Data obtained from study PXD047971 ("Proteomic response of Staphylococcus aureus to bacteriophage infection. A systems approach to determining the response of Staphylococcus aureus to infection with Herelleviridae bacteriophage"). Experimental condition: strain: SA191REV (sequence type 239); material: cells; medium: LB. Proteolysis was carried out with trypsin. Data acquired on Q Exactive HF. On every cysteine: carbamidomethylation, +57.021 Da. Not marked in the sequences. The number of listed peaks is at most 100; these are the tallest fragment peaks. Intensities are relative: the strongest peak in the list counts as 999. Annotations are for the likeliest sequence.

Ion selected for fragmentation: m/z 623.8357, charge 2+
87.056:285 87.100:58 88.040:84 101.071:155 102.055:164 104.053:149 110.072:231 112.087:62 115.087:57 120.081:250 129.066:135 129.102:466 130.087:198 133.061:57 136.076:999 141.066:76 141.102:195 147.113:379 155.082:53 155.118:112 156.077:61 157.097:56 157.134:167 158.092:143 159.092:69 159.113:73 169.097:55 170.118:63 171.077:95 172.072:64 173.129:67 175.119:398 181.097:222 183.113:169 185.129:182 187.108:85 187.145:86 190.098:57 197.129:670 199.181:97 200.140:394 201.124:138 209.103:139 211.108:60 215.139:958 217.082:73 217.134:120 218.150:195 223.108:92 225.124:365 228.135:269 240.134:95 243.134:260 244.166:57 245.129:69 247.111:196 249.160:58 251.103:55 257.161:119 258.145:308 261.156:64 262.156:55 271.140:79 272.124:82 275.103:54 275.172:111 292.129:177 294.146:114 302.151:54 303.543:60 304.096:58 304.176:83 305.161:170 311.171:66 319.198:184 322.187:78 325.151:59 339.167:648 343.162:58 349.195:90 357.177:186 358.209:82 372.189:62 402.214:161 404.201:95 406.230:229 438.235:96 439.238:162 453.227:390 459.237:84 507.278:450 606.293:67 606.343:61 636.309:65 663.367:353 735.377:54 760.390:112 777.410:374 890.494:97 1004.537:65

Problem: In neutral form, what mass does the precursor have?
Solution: (m/z − 1.00728) × 2 = 1245.657 Da.

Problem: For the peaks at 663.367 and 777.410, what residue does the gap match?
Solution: The two peaks differ by 114.043; this matches asparagine (N), residue mass 114.043.

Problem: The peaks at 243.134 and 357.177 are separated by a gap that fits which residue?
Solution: gap=114.043; residue=asparagine (N); residue mass=114.043

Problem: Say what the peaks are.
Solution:
mz,ion
215.139,a2
339.167,b3-H2O
129.102,y1-H2O
507.278,y5
200.140,y2-H2O
147.113,y1
777.410,y8
225.124,b2-H2O
663.367,y7
258.145,int GVT
87.056,Imm-N
243.134,b2
406.230,y4
130.087,y1-NH3
218.150,y2
357.177,b3
319.198,y3
102.055,a1
201.124,y2-NH3
760.390,y8-NH3
890.494,y9
240.134,int GVT-H2O
271.140,int NGV
1004.537,y10
372.189,int NGVT
606.343,y6

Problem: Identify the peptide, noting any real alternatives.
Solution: ELNLNGVTSTAK
Chance of being right: 0.99

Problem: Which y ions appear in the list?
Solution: y1, y2, y3, y4, y5, y6, y7, y8, y9 and y10.

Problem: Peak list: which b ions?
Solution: b2 and b3.

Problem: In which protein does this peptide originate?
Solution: Clumping factor A (clfA, Q932C5), residues 282 to 293.

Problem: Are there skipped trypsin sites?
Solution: No missed cleavages.